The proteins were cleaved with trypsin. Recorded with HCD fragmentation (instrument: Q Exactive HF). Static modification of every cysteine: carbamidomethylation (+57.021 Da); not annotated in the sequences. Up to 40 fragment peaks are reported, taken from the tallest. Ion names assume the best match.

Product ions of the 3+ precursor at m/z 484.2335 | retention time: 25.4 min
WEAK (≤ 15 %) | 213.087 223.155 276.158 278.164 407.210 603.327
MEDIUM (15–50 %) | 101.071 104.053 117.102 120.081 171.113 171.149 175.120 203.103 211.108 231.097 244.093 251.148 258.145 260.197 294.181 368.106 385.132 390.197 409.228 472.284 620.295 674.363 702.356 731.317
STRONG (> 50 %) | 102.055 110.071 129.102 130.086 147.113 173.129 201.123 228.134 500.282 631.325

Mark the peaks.
imm. E 102.055 | imm. M 104.053 | y1-H2O 129.102 | y1-NH3 130.086 | y1 147.113 | y2-H2O 258.145 | y2 276.158 | y3 390.197 | a4 472.284 | b4 500.282 | a5 603.327 | y5 620.295 | b5 631.325 | a6 674.363 | b6 702.356 | y6-H2O 731.317

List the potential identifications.
IRTEMAETENEK (99%)

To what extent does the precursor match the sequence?
Against the calculated m/z of 484.2329, the error is +1.2 ppm.